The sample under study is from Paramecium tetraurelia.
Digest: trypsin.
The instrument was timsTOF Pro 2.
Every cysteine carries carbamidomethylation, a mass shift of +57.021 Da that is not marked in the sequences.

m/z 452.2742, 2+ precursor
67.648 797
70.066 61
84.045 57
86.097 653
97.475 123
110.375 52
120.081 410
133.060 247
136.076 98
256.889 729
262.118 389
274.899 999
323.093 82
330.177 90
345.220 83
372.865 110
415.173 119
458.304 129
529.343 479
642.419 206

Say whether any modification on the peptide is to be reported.
Nope.

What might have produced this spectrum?
FNIAIIGR, confident, 99%

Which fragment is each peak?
[(86.097, "imm L/I"), (120.081, "imm F"), (262.118, "b2"), (345.220, "y3"), (458.304, "y4"), (529.343, "y5"), (642.419, "y6")]

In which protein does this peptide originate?
Steroid dehydrogenase (GSPATT00022842001, A0E302), residues 95 to 102 (shared; other genes: 1).

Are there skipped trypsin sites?
Missed cleavages: none.

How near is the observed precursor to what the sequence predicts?
Theoretical m/z 452.2742; mass error +0.1 ppm.

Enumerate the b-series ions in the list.
b2.